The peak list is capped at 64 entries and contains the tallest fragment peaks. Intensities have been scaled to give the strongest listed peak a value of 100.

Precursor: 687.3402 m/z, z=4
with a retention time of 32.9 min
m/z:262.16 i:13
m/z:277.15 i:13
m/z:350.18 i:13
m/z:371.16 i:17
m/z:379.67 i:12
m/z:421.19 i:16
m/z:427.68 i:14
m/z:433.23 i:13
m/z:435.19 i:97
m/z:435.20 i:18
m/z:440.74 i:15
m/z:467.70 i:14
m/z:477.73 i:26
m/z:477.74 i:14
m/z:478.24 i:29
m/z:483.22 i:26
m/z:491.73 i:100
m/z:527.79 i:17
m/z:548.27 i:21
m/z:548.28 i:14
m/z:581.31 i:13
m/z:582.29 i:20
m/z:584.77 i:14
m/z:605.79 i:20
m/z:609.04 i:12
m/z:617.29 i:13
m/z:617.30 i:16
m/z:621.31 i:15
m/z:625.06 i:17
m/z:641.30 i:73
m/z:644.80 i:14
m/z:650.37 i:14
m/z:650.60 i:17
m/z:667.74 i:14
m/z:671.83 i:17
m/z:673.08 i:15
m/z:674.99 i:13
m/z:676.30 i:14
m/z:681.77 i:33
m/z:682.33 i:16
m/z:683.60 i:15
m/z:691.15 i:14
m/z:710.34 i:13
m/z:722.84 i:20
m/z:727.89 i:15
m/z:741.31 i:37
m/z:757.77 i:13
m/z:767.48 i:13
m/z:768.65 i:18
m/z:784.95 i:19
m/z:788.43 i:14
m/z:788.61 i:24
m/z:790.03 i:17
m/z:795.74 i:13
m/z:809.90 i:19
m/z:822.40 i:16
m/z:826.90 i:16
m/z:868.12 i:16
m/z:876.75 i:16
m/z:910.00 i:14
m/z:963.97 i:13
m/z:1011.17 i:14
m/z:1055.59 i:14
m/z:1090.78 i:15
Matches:
  SHRDMNQILDAYENKKPFYLYT (prob. 90%)
Modifications: none; Elemental formula: C124H184N32O37S; Monoisotopic mass: 2745.3221 Da; Precursor error: +3.5 ppm; Source protein: Tryptophan--tRNA ligase, cytoplasmic (Wars1, P32921); Precursor neutral mass: 2745.332 Da
Peak identities: {"371.16": "b6++", "435.19": "b7++", "483.22": "b8-NH3++", "491.73": "b8++", "548.27": "b9++", "605.79": "b10++", "641.30": "b11++", "722.84": "b12++", "741.31": "b6", "963.97": "b16-NH3++"}

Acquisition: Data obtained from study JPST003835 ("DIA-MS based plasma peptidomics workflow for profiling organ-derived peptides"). Taxon: Mus musculus. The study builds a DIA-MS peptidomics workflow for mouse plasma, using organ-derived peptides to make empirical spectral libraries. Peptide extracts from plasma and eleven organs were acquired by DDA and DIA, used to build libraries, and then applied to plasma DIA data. Experimental condition: material: cerebellum; extract: endogenous peptide extract. Proteolytic digestion was not part of the sample preparation. The instrument was timsTOF HT.